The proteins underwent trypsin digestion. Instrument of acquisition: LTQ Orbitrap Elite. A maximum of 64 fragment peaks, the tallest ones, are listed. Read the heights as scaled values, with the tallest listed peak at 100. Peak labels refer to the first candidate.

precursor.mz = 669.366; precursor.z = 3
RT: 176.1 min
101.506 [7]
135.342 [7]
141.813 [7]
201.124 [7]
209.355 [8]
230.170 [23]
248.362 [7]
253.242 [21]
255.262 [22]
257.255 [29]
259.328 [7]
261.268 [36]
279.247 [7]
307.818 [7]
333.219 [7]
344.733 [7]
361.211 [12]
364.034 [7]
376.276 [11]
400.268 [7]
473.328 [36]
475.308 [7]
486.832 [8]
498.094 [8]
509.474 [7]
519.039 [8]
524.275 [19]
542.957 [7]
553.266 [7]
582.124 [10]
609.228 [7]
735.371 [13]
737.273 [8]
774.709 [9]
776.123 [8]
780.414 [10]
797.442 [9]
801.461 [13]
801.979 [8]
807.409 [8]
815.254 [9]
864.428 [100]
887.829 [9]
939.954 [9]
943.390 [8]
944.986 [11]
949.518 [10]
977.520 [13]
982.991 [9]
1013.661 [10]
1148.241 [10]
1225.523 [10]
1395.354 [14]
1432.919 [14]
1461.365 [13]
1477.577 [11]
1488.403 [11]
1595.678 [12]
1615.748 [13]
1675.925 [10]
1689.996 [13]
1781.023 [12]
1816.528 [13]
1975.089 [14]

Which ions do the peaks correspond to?
376.276 = y1; 473.328 = y2; 801.461 = y5; 361.211 = b1; 524.275 = b2; 807.409 = b4; 864.428 = b5; 977.520 = b6; 333.219 = a1; 949.518 = a6; 230.170 = intact tag

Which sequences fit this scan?
[+229.1629]-MYPWGIVEVDNPK[+229.1629]
Posterior probability: 99%
Other candidates: none found

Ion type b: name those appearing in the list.
b1, b2, b4, b5 and b6.

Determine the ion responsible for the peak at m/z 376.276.
Ion: y1. m/z: 376.276. Corresponds to the last residue (K), charge 1+.